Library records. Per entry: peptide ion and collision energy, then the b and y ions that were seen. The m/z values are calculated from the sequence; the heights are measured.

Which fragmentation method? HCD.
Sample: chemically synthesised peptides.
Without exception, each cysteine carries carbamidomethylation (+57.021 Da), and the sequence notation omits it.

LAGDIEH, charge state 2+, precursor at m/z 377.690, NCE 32
(156.077,1000) <y1>
(185.128,130) <b2>
(285.119,310) <y2>
(357.177,40) <b4>
(398.203,110) <y3>
(513.230,40) <y4>
(570.252,270) <y5>
(641.289,290) <y6>

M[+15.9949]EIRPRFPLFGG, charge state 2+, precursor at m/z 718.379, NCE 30
(133.061,30) <y2>
(277.085,50) <b2>
(280.129,130) <y3>
(390.169,20) <b3>
(397.221,40) <y7++>
(400.216,30) <b6++>
(473.750,10) <b7++>
(490.266,70) <y5>
(523.798,20) <y9++>
(546.270,60) <b4>
(578.818,30) <b9++>
(580.340,1000) <y10++>
(637.334,40) <y6>
(644.862,60) <y11++>
(652.353,40) <b10++>
(680.863,30) <b11++>
(890.488,230) <y8>

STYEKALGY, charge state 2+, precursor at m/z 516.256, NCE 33
(182.081,860) <y1>
(189.087,750) <b2>
(239.103,780) <y2>
(352.150,30) <b3>
(352.187,80) <y3>
(422.216,210) <y7++>
(423.224,50) <y4>
(472.740,30) <y8++>
(481.193,80) <b4>
(551.319,730) <y5>
(609.288,50) <b5>
(680.361,1000) <y6>
(793.409,130) <b7>
(843.425,970) <y7>
(850.430,100) <b8>
(944.472,30) <y8>